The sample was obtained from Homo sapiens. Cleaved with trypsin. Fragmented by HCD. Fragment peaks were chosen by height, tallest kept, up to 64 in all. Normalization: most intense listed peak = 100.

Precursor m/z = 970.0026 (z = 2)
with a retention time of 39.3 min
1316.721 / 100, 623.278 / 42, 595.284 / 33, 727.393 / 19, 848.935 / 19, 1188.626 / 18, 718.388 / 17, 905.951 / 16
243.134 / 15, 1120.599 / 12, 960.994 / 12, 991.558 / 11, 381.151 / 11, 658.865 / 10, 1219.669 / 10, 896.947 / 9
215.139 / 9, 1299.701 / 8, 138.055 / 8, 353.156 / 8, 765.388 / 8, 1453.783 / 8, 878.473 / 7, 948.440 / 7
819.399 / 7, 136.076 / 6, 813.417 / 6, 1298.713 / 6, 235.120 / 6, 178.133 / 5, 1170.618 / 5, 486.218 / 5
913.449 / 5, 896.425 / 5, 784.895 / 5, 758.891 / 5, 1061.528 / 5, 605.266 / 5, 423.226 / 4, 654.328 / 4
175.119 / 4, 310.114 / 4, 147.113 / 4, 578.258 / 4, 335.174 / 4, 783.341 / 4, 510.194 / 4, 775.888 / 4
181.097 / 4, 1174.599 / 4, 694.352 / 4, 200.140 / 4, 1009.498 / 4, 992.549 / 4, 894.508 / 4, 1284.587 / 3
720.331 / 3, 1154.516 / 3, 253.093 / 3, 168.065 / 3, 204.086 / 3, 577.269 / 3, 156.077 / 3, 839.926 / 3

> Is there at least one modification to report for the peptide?
No, none.

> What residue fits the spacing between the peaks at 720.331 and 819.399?
They sit 99.068 apart, and that matches valine (V) (residue mass 99.068).

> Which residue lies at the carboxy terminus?
The residue is lysine (K).

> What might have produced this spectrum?
LEAGDHPVELLARDFEK (0.99)

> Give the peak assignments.
y11: 1316.72
b6: 623.28
a6: 595.28
y12++: 727.39
y15++: 848.94
y12-H2O++: 718.39
b2: 243.13
y9: 1120.60
parent-H2O++: 960.99
y8: 991.56
int AGDH: 381.15
y11++: 658.87
y10: 1219.67
b16++: 896.95
a2: 215.14
y11-NH3: 1299.70
y6: 765.39
y12: 1453.78
y7: 878.47
b9: 948.44
b8: 819.40
y14++: 813.42
y11-H2O: 1298.71
int HP: 235.12
b5: 486.22
y16++: 913.45
b14++: 758.89
b10: 1061.53
b6-H2O: 605.27
y3: 423.23
int GDH: 310.11
y1: 147.11
b11: 1174.60
y5: 694.35
b7: 720.33
int DH: 253.09
y15-H2O++: 839.93

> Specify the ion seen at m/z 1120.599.
What appears at m/z 1120.599 is y9, namely the last 9 residues (ELLARDFEK), charge 1+.

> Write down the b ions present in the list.
b2, b5, b6, b7, b8, b9, b10, b11, b14 and b16.

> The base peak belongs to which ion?
The m/z 1316.721 peak is y11, meaning the last 11 residues (PVELLARDFEK), charge 1+.